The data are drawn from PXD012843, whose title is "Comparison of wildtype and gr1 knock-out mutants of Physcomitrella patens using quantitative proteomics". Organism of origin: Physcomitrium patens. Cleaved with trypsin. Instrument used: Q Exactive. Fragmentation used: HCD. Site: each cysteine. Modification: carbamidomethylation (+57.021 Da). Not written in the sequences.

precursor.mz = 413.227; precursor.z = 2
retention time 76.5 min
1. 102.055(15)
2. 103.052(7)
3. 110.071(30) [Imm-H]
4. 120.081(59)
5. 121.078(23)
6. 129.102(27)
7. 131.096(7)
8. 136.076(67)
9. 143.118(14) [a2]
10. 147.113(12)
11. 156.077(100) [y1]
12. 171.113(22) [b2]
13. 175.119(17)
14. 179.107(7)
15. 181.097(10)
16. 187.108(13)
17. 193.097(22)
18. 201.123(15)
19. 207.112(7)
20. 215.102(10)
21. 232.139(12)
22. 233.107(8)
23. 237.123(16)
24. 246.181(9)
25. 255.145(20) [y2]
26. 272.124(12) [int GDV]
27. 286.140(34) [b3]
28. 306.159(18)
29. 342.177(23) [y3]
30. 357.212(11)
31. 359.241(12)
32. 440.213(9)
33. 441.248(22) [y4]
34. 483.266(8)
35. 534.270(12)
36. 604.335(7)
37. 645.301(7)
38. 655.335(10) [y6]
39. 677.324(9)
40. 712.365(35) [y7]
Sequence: LGDVVSVH
Assignment confidence: 0.99
Modifications: none
Chemical formula: C36H60N10O12
Theoretical neutral mass: 824.4392 Da
Share of listed intensity explained: 42%
Bonds covered: 7 of 7
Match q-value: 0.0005
Neutral mass: 824.439 Da
Termini: one end was not made by the enzyme
Stretches of unproven order: none